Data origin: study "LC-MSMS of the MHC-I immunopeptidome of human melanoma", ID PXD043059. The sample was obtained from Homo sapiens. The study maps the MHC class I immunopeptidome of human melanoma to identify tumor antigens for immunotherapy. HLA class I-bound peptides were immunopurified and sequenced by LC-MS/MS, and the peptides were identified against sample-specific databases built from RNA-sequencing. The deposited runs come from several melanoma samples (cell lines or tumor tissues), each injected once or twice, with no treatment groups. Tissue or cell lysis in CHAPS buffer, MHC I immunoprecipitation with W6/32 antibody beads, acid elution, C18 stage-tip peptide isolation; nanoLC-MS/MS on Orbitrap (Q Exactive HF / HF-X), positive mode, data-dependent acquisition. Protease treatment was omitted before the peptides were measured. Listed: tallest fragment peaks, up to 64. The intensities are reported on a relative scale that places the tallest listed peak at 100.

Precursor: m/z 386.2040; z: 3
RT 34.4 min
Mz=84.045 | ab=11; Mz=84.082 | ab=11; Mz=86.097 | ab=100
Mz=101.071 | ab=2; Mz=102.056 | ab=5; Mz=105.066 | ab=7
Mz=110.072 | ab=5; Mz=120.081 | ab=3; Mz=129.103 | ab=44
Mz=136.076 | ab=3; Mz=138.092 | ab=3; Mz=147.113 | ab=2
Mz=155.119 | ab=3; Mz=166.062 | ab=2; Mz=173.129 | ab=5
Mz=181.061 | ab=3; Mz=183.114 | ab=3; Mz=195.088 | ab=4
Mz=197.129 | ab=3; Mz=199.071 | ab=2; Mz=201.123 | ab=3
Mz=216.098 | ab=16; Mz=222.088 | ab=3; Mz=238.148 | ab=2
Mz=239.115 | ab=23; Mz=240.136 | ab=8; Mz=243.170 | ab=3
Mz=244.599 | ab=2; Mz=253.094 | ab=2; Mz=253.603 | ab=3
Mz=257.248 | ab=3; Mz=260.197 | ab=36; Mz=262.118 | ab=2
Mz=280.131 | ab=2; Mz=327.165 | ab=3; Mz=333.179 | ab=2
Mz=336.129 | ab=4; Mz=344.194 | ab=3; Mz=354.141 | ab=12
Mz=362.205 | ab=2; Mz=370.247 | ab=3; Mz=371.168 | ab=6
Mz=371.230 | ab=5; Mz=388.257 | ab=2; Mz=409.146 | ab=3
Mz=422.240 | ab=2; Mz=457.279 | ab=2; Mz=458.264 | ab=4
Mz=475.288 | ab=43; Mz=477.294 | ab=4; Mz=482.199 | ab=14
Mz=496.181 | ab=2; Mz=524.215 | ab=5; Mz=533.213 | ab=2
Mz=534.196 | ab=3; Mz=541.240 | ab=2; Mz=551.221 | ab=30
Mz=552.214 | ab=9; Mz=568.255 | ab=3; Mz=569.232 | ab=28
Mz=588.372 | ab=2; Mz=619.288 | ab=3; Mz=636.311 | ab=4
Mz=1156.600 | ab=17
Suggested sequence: THDQSISQKL (high, 99%)
Calculated mass: 1155.5884 Da
Error: +1.5 ppm
Cleavages seen: 7 of 9
Organism: Homo sapiens
Matched peaks:
Mz=84.045 | ab=11 | annotation=immonium Q-NH3; Mz=84.082 | ab=11 | annotation=immonium K-NH3; Mz=86.097 | ab=100 | annotation=immonium L/I
Mz=101.071 | ab=2 | annotation=immonium Q; Mz=102.056 | ab=5 | annotation=unassigned; Mz=105.066 | ab=7 | annotation=unassigned
Mz=110.072 | ab=5 | annotation=immonium H; Mz=120.081 | ab=3 | annotation=unassigned; Mz=129.103 | ab=44 | annotation=unassigned
Mz=136.076 | ab=3 | annotation=unassigned; Mz=138.092 | ab=3 | annotation=unassigned; Mz=147.113 | ab=2 | annotation=unassigned
Mz=155.119 | ab=3 | annotation=unassigned; Mz=166.062 | ab=2 | annotation=unassigned; Mz=173.129 | ab=5 | annotation=int. SI-CO
Mz=181.061 | ab=3 | annotation=unassigned; Mz=183.114 | ab=3 | annotation=int. SI-H2O; Mz=195.088 | ab=4 | annotation=unassigned
Mz=197.129 | ab=3 | annotation=unassigned; Mz=199.071 | ab=2 | annotation=unassigned; Mz=201.123 | ab=3 | annotation=int. SI
Mz=216.098 | ab=16 | annotation=int. QS; Mz=222.088 | ab=3 | annotation=unassigned; Mz=238.148 | ab=2 | annotation=y4++
Mz=239.115 | ab=23 | annotation=b2+; Mz=240.136 | ab=8 | annotation=unassigned; Mz=243.170 | ab=3 | annotation=y2-NH3+
Mz=244.599 | ab=2 | annotation=unassigned; Mz=253.094 | ab=2 | annotation=int. HD; Mz=253.603 | ab=3 | annotation=unassigned
Mz=257.248 | ab=3 | annotation=unassigned; Mz=260.197 | ab=36 | annotation=y2+; Mz=262.118 | ab=2 | annotation=unassigned
Mz=280.131 | ab=2 | annotation=unassigned; Mz=327.165 | ab=3 | annotation=unassigned; Mz=333.179 | ab=2 | annotation=unassigned
Mz=336.129 | ab=4 | annotation=b3-H2O+; Mz=344.194 | ab=3 | annotation=int. SQK; Mz=354.141 | ab=12 | annotation=b3+
Mz=362.205 | ab=2 | annotation=unassigned; Mz=370.247 | ab=3 | annotation=y3-H2O+; Mz=371.168 | ab=6 | annotation=unassigned
Mz=371.230 | ab=5 | annotation=y3-NH3+; Mz=388.257 | ab=2 | annotation=y3+; Mz=409.146 | ab=3 | annotation=unassigned
Mz=422.240 | ab=2 | annotation=unassigned; Mz=457.279 | ab=2 | annotation=y4-H2O+; Mz=458.264 | ab=4 | annotation=y4-NH3+
Mz=475.288 | ab=43 | annotation=y4+; Mz=477.294 | ab=4 | annotation=unassigned; Mz=482.199 | ab=14 | annotation=b4+
Mz=496.181 | ab=2 | annotation=unassigned; Mz=524.215 | ab=5 | annotation=unassigned; Mz=533.213 | ab=2 | annotation=unassigned
Mz=534.196 | ab=3 | annotation=unassigned; Mz=541.240 | ab=2 | annotation=a5+; Mz=551.221 | ab=30 | annotation=b5-H2O+
Mz=552.214 | ab=9 | annotation=unassigned; Mz=568.255 | ab=3 | annotation=unassigned; Mz=569.232 | ab=28 | annotation=b5+
Mz=588.372 | ab=2 | annotation=y5+; Mz=619.288 | ab=3 | annotation=unassigned; Mz=636.311 | ab=4 | annotation=unassigned
Mz=1156.600 | ab=17 | annotation=parent+